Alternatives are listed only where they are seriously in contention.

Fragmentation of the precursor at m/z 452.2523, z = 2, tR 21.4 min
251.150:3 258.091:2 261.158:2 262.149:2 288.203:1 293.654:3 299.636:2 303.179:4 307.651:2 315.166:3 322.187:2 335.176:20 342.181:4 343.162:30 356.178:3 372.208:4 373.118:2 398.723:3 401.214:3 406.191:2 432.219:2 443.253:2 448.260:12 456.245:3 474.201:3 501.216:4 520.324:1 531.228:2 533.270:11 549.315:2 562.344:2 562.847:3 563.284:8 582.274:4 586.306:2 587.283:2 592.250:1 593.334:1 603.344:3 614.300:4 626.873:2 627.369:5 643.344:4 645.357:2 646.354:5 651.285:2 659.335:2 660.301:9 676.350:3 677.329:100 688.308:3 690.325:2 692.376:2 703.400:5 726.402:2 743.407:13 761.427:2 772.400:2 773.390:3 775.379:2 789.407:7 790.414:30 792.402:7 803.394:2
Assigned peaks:
335.176	y3
448.260	y4
563.284	y5
677.329	y6
790.414	y7
456.245	b4
660.301	y6-NH3
772.400	y7-H2O
773.390	y7-NH3
343.162	internal IND
474.201	internal NDLM
Sequences that fit:
  LINDLMGK (almost certain, 99%)
Modified residues: none; Mass error: +0.6 ppm; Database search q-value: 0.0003; Protein: DNA topoisomerase (ATP-hydrolyzing) (MXAN_2483, Q1D9H0); Protein positions: 615-622; Residues whose order the peaks leave open: M6-K8

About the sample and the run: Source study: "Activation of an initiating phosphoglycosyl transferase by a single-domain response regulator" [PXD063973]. The sample is from Myxococcus xanthus DK 1622. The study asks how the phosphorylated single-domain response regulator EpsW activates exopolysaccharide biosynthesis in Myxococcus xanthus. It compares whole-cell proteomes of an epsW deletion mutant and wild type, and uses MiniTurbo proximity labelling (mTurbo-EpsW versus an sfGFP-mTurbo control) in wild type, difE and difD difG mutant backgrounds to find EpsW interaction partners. Recorded for this sample: strain: DK1622 background; material: cells. Protease for the digest: trypsin. The instrument was Orbitrap Exploris 480, and the fragmentation method was HCD.